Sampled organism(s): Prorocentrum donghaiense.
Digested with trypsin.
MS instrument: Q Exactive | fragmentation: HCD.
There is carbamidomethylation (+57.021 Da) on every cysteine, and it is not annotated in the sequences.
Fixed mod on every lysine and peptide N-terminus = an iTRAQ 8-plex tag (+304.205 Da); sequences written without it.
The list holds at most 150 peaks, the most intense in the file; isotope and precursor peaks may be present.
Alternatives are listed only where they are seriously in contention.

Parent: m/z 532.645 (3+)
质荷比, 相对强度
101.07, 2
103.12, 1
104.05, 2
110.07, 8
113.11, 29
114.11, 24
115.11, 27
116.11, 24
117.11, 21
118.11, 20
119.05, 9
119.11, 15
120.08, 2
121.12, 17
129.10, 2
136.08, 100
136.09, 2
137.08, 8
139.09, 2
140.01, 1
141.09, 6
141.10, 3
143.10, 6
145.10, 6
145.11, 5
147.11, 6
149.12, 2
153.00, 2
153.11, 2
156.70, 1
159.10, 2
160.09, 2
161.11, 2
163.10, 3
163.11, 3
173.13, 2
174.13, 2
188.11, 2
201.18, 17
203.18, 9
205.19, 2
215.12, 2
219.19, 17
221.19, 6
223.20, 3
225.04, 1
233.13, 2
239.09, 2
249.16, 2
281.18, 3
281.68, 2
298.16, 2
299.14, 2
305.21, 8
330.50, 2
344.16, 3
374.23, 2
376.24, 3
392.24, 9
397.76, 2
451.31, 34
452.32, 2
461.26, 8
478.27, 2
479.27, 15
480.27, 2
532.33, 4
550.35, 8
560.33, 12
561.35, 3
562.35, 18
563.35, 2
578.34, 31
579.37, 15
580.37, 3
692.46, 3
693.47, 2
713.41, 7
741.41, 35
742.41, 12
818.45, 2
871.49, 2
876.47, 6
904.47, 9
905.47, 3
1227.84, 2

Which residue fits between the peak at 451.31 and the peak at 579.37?
The match is glutamine (Q): gap 128.06, residue mass 128.06.

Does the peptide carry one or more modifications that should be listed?
None.

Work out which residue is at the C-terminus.
Lysine (K)

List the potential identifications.
SSVYYIQK 99%

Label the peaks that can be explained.
101.07: immonium Q, 113.11: reporter, 114.11: reporter, 115.11: reporter, 116.11: reporter, 117.11: reporter, 118.11: reporter, 119.11: reporter, 121.12: reporter, 136.08: immonium Y, 137.08: immonium Y M+1, 281.68: y2-NH3 2+, 305.21: whole tag, 392.24: b1, 451.31: y1, 452.32: y1 M+1, 461.26: b2-H2O, 479.27: b2, 480.27: b2 M+1, 550.35: a3, 560.33: b3-H2O, 562.35: y2-NH3, 563.35: y2-NH3 M+1, 578.34: b3, 579.37: y2, 580.37: y2 M+1, 692.46: y3, 693.47: y3 M+1, 713.41: a4, 741.41: b4, 742.41: b4 M+1, 876.47: a5, 904.47: b5, 905.47: b5 M+1

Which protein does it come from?
CSD domain-containing protein (PCOR1329_LOCUS70766, A0ABN9WUR9, Prorocentrum cordatum), residues 84 to 91.

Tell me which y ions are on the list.
y1, y2 and y3.